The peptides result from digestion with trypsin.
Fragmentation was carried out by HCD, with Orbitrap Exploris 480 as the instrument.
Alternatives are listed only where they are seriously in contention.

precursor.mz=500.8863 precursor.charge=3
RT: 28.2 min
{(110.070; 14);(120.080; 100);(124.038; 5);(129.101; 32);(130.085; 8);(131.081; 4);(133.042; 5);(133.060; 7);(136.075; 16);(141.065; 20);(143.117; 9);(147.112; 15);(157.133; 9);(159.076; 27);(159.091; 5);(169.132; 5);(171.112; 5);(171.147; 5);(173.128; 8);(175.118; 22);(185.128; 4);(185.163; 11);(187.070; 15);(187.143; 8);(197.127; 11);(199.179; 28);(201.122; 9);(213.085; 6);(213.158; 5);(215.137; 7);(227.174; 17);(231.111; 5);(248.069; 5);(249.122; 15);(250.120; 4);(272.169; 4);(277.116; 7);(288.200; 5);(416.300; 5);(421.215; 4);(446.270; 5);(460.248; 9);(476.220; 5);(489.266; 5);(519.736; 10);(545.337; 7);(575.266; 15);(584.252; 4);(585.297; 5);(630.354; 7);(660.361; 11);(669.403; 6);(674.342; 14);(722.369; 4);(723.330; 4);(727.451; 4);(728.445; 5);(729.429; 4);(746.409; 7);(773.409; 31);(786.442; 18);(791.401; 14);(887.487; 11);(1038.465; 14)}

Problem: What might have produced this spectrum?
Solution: GEFESC(cam)MDELRK
Certainty: secure
Other possibilities: none close

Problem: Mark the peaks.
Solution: 120.080 (imm. F), 129.101 (y1-H2O+), 130.085 (y1-NH3+), 133.042 (imm. C(cam)), 147.112 (y1+), 159.076 (a2+), 187.070 (b2+), 416.300 (y3+), 476.220 (y7++), 519.736 (y8++), 545.337 (y4+), 584.252 (y9++), 660.361 (y5+), 791.401 (y6+), 1038.465 (y8+)

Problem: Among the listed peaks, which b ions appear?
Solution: b2.

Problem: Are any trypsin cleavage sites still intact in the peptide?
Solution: Uncut after R11; total 1.